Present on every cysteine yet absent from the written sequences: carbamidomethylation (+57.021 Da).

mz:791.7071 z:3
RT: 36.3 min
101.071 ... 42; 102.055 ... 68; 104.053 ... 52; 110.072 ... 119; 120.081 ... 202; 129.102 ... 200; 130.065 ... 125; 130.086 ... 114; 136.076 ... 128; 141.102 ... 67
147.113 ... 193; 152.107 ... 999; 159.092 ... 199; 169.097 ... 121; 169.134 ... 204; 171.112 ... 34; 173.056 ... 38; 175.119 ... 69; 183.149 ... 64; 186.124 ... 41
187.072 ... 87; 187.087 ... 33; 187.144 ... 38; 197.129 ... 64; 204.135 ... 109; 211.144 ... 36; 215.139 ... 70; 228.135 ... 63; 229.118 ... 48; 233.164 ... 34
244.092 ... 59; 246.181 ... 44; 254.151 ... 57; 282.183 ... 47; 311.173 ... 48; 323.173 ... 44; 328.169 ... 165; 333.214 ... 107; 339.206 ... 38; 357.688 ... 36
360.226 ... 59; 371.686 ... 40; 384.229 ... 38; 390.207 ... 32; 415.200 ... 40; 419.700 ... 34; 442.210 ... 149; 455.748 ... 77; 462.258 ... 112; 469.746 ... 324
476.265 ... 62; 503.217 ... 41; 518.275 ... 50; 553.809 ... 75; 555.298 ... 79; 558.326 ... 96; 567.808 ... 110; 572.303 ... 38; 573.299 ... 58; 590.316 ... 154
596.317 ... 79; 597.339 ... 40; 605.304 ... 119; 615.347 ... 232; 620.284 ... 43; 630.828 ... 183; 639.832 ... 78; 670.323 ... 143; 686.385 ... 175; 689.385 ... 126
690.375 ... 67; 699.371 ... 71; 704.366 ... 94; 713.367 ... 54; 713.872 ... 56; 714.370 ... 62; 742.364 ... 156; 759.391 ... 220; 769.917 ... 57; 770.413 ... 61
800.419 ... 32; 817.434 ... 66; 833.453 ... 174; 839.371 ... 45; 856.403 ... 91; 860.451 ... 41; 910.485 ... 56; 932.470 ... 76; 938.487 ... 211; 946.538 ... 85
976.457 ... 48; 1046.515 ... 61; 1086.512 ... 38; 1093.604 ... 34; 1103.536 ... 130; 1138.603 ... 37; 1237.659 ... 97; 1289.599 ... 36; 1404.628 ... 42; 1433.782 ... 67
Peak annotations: 147.113 is y1 +K, 246.181 is y2 +V, 333.214 is y3 +S, 462.258 is y4 +E, 590.316 is y5 +Q, 689.385 is y6 +V, 932.470 is y8 +DQ, 1046.515 is y9 +N, 1103.536 is y10 +G, 1289.599 is y12 +GE, 1404.628 is y13 +D, 328.169 is b2 +MK[Crotonyl], 442.210 is b3 +N, 555.298 is b4 +I, 670.323 is b5 +D, 856.403 is b6 +W, 129.102 is y1-H2O, 130.086 is y1-NH3, 572.303 is y5-H2O, 800.419 is y7-NH3, 1086.512 is y10-NH3, 839.371 is b6-NH3, 419.700 is b6-H2O++, 244.092 is int(GEG), 415.200 is int(IDW), 101.071 is imm Q, 102.055 is imm E, 104.053 is imm M, 159.092 is imm W
Peptide candidates:
* MK[Crotonyl]NIDWLDGEGNDQVQESVK - 0.99
Monoisotopic mass: 2372.0954 Da; Bond coverage: 16 of 19; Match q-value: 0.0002; Protein: Respiratory nitrate reductase 1 alpha chain (narG, P09152); Position in protein: 1228-1247; Species: Escherichia coli; Observed mass: 2372.099 Da; Order not shown by the fragments: M1-K2, G9-E10, D13-Q14

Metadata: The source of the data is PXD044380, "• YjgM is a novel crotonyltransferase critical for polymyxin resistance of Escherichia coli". Organism(s): Escherichia coli. Conditions of this sample: material: whole-cell protein; genotype: wild type; extract: crotonyl-lysine peptide enrichment. The protease used was trypsin. MS/MS on Q Exactive, fragmentation by HCD.